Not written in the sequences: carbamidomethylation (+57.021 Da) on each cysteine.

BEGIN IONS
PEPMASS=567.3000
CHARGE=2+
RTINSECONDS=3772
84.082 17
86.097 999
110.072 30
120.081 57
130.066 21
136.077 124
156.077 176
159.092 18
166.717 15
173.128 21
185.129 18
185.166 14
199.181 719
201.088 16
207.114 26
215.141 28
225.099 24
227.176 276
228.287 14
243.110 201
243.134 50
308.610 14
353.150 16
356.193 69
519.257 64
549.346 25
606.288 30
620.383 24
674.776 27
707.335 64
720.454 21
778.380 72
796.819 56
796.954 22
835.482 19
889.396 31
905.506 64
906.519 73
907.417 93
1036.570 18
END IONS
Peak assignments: 86.097 (immonium L/I), 110.072 (immonium H), 136.077 (immonium Y), 156.077 (y1+), 199.181 (a2+), 201.088 (internal-EA), 215.141 (internal-LE-CO), 225.099 (y2-H2O+), 227.176 (b2+), 243.110 (y2+), 243.134 (internal-LE), 356.193 (y3+), 519.257 (y4+), 606.288 (y5+), 707.335 (y6+), 778.380 (y7+), 907.417 (y8+)
ID: LLEATSYLSH [99%]
Modified residues: none | Theoretical neutral mass: 1132.5764 Da | Matched intensity: 83% | Bonds covered: 8 of 9

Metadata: Species: Homo sapiens. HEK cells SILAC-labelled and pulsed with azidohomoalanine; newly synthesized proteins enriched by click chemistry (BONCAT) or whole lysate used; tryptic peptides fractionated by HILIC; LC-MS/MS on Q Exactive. Experimental condition: material: cultured cells; fraction: HILIC fraction 06. Fragmented using HCD.